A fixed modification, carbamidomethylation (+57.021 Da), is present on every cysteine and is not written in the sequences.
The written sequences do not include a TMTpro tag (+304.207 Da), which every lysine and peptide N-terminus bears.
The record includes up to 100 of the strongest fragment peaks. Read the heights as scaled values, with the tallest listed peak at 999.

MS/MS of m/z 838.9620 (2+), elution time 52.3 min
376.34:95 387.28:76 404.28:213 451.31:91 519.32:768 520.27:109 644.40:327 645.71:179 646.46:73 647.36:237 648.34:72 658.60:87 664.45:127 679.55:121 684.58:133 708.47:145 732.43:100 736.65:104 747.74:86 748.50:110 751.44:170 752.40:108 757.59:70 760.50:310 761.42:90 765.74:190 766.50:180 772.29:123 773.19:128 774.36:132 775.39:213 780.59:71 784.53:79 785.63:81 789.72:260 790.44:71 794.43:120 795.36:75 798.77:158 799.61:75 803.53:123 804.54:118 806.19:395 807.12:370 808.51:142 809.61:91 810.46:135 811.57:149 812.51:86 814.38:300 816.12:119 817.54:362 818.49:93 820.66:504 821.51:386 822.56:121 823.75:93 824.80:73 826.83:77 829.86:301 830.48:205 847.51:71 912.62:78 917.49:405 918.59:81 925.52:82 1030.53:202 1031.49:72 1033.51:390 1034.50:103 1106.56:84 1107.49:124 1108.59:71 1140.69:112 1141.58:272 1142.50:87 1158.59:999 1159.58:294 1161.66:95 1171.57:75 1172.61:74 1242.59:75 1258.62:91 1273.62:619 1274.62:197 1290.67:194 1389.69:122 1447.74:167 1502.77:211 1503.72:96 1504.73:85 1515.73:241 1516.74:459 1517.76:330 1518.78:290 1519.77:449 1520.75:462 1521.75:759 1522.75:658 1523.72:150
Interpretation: VDQLSGEQEVLR [almost certain, 99%]
Formula: C65[13C]7H122N18[15N]2O25
Monoisotopic mass: 1675.9066 Da
Precursor mass error: +1.7 ppm
Explained intensity: 38%
From protein: C-Jun-amino-terminal kinase-interacting protein 3 (MAPK8IP3, Q9UPT6)
Taxon: Homo sapiens
Observed mass: 1675.909 Da
Stretches of unproven order: G6-E7
Interpreted peaks: 376.34 is a_1, 387.28 is y_3, 404.28 is b_1, 519.32 is b_2, 520.27 is b_2 isotope, 644.40 is y_5, 647.36 is b_3, 648.34 is b_3 isotope, 732.43 is a_4, 760.50 is b_4, 761.42 is b_4 isotope, 829.86 is precursor-H2O++, 830.48 is y_7 or b_5-NH3, 847.51 is b_5, 917.49 is y_8, 918.59 is y_8 isotope, 1030.53 is y_9, 1031.49 is y_9 isotope, 1033.51 is b_7, 1034.50 is b_7 isotope, 1141.58 is y_10-NH3, 1142.50 is y_10-NH3 isotope, 1158.59 is y_10, 1159.58 is y_10 isotope, 1161.66 is b_8, 1273.62 is y_11, 1274.62 is y_11 isotope, 1290.67 is b_9, 1389.69 is b_10, 1502.77 is b_11, 1503.72 is b_11 isotope

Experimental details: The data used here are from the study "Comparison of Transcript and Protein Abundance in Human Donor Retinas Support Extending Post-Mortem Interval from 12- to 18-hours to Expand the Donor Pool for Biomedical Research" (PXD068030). Source organism: Homo sapiens. Sample conditions: material: retina (macular punch inferior to fovea); mixed in multiplex: post-mortem interval 12 h and 18 h, 7 donors; fraction: high pH fraction 20% acetonitrile. Enzyme used for proteolysis: trypsin. For these measurements the instrument was Orbitrap Eclipse and fragmentation was done by CID. Fragment tolerance: 0.5 m/z.